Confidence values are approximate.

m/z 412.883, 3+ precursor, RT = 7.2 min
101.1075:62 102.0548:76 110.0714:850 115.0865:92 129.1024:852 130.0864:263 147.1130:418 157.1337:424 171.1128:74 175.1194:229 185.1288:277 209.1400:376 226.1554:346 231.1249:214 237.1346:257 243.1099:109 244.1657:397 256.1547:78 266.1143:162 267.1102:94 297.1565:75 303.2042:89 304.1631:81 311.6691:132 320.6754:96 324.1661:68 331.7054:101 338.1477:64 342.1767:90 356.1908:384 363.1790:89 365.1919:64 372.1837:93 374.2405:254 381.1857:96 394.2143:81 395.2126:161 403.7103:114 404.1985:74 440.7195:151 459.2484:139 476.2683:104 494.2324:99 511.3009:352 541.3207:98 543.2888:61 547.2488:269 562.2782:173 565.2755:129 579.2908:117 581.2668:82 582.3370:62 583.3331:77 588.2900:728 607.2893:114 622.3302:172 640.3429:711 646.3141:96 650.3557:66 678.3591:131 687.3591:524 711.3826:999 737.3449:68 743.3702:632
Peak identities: [(175.1194, "y1"), (304.1631, "y2"), (547.2488, "y4"), (646.3141, "y5"), (743.3702, "y6"), (372.1837, "y6^2"), (440.7195, "y7^2"), (562.2782, "y9^2"), (363.1790, "y6-H2O^2"), (476.2683, "b4-H2O"), (394.2143, "b7-NH3^2"), (101.1075, "immonium K"), (102.0548, "immonium E"), (110.0714, "immonium H")]
Matches:
1. LDKHPVNEER - 99%
Molecular formula: C52H85N17O18 | Intensity explained: 21% | Backbone bonds with an ion: 7 of 9 | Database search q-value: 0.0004 | Protein match: 2,3-bisphosphoglycerate-independent phosphoglycerate mutase (apgM, Q6LXB3) | Taxon: Methanococcus maripaludis | Precursor neutral mass: 1235.627 Da
Another precursor seems to contribute: LAEHAGVK, charge 2, m/z 412.74; its peaks: y1 147.1130, b2 185.1288, y3 303.2042, y4 374.2405, y5 511.3009, b6 579.2908, y6 640.3429, b7 678.3591, y7 711.3826

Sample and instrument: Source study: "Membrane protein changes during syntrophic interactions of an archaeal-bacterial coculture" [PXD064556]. The study's record names Nitratidesulfovibrio vulgaris str. Hildenborough and Methanococcus maripaludis S2. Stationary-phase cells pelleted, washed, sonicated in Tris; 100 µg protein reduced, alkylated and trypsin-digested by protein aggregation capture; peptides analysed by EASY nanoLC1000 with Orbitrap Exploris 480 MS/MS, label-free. Conditions of this sample: treatment: monoculture; material: whole cells; medium: CCMA medium, anaerobic, 37 °C; time: stationary phase. Protein digestion was performed with trypsin. Peptides were fragmented with HCD and the spectra were recorded on Orbitrap Exploris 480.